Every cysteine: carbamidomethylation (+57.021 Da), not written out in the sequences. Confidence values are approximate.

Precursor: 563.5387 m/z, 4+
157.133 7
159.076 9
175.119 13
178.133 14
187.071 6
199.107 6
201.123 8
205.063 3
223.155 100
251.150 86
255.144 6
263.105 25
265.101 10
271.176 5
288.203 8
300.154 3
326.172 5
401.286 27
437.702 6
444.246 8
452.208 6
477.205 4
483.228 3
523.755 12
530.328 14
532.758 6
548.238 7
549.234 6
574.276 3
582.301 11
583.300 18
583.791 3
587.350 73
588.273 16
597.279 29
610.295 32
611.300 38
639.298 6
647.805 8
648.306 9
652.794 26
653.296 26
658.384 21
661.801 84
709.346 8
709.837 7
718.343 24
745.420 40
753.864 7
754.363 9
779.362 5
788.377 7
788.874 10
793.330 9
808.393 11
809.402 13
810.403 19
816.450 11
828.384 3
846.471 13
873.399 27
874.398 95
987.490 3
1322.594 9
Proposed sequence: EVEHLRGENEELASAGEIIR - 99%
PTMs: none
Molecular formula: C94H155N29O35
Theoretical neutral mass: 2250.1240 Da
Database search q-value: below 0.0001
Source protein: Uncharacterized protein (B9G79_14770, A0A1Z3NBB9)
Protein positions: 274-293
Observed mass: 2250.126 Da
Peak annotations: 223.155 is HL-CO internal; 251.150 is HL internal; 661.801 is b11 2+; 587.350 is y5; 745.420 is y7; 597.279 is b10 2+; 401.286 is y3; 653.296 is b11-H2O 2+ isotope; 652.794 is b11-H2O 2+; 718.343 is b12 2+; 658.384 is y6; 588.273 is b10-H2O 2+; 530.328 is y4; 175.119 is y1; 523.755 is b9-H2O 2+; 816.450 is y8; 788.874 is b14-H2O 2+ isotope; 1322.594 is b11; 754.363 is b13 2+ isotope; 159.076 is AS internal; 288.203 is y2; 201.123 is a2; 788.377 is b14-H2O 2+; 753.864 is b13 2+; 187.071 is GE internal; 532.758 is b9 2+; 271.176 is y2-NH3; 477.205 is b4-H2O; 300.154 is GEI internal

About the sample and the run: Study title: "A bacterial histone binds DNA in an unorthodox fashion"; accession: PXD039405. Sample conditions: organism: Bdellovibrio bacteriovorus; material: cells; extract: whole cell extract; method: Q Exactive, HCD, 120 min gradient. The sample was digested using trypsin. Precursor fragmentation: HCD.